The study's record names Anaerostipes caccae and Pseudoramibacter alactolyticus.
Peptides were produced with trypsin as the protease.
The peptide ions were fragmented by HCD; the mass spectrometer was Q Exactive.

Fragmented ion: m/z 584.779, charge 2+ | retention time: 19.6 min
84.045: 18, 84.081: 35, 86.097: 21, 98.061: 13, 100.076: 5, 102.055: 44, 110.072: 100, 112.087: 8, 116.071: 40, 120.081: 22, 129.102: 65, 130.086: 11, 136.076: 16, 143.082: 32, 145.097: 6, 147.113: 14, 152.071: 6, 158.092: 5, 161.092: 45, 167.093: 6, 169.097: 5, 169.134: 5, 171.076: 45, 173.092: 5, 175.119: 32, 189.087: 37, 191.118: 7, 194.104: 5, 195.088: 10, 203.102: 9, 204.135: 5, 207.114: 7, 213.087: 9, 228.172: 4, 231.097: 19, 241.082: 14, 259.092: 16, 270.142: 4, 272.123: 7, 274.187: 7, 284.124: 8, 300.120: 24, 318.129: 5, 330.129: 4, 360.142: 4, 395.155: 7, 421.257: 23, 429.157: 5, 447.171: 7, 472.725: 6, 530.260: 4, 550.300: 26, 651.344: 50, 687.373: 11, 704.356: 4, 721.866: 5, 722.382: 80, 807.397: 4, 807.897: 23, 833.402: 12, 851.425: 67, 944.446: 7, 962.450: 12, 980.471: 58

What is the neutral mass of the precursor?
1167.543 Da, calculated as (m/z − 1.00728) × 2.

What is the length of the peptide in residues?
10 residues long.

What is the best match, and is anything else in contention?
STEEATEFVR 99%

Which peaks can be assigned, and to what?
722.382: y6 | 851.425: y7 | 980.471: y8 | 651.344: y5 | 171.076: b2-18 | 161.092: a2 | 102.055: E immonium | 189.087: b2 | 175.119: y1 | 550.300: y4 | 300.120: b3-18 | 421.257: y3 | 120.081: F immonium | 231.097: internal TE | 84.045: E-18 immonium | 259.092: internal EE | 241.082: internal EE-18 | 962.450: y8-18 | 213.087: internal TE-18 | 203.102: internal TE-28 | 112.087: R-17 immonium | 274.187: y2 | 447.171: b4 | 145.097: internal AT-28 | 158.092: y1-17 | 318.129: b3 | 173.092: internal AT | 429.157: b4-18 | 330.129: internal EEA | 360.142: internal TEE

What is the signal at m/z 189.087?
At m/z 189.087: b2, corresponding to the first 2 residues (ST), charge 1+.

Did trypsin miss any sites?
None were missed.

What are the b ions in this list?
b2, b3 and b4.

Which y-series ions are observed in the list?
y1, y2, y3, y4, y5, y6, y7 and y8.